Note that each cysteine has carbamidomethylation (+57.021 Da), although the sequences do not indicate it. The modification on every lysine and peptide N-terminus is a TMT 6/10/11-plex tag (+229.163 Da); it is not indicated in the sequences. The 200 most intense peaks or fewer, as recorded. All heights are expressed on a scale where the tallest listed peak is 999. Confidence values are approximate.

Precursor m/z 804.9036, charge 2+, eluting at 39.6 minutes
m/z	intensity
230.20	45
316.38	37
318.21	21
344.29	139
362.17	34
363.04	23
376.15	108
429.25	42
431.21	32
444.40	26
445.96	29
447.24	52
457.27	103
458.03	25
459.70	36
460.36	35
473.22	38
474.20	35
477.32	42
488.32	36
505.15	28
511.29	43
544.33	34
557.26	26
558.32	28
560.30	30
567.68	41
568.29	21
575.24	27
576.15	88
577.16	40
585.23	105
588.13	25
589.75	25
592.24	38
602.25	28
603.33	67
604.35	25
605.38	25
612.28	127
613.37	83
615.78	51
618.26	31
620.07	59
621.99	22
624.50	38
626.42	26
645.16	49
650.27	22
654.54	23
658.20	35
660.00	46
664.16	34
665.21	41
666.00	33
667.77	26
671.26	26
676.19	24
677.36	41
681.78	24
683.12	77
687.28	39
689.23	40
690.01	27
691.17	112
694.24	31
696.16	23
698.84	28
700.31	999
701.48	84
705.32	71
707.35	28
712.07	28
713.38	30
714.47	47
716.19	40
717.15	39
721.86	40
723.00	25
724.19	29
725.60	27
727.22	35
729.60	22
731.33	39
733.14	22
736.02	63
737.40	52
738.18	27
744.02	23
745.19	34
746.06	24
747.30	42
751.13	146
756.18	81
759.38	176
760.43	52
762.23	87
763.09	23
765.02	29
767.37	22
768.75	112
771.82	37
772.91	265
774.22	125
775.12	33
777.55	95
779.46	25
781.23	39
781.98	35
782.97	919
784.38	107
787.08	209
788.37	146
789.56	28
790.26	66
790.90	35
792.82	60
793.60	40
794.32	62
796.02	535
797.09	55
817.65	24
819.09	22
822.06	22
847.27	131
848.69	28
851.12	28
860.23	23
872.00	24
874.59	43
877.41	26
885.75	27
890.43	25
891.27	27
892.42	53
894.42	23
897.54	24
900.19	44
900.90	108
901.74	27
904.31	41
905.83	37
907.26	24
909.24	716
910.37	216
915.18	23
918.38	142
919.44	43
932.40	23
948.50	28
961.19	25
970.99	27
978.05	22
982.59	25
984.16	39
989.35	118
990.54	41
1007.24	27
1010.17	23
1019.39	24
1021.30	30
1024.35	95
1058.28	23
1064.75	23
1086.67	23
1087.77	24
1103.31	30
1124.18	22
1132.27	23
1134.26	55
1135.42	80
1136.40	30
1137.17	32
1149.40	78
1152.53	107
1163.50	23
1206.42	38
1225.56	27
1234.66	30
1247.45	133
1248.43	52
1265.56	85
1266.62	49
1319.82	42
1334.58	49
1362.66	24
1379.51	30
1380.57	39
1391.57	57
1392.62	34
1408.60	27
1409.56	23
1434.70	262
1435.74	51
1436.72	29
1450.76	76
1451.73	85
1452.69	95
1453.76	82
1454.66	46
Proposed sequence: NLQDFAACGIDR (secure, 99%)
Chemical formula: C65[13C]4H110N19[15N]O22S
Precursor mass error: -0.1 ppm
Matched intensity: 36%
Taxon: Homo sapiens
Neutral mass: 1607.793 Da
Residues whose order the peaks leave open: I10-D11
Explained peaks:
mz,ion
700.31,b(4)
909.24,y(8)
796.02,parent-H2O(2+)
1434.70,b(11)
910.37,y(8)+i
918.38,b(6)
344.29,b(1)
1247.45,y(11)-H2O
847.27,b(5)
989.35,b(7)
691.17,y(6)
1152.53,y(10)
585.23,b(3)
457.27,b(2)
1024.35,y(9)
762.23,y(7)
1265.56,y(11)
701.48,b(4)+i
1135.42,y(10)-NH3
1149.40,b(8)
1435.74,b(11)+i
1266.62,y(11)+i
919.44,b(6)+i
990.54,b(7)+i
1206.42,b(9)
1136.40,y(10)-NH3+i
557.26,a(3)
763.09,y(7)+i

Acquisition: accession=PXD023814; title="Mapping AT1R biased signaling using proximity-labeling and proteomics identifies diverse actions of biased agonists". The sample is from Homo sapiens. Digestion of the proteins employed trypsin. Dissociation method: CID. Low-resolution MS/MS; allow 0.5 m/z on fragment masses.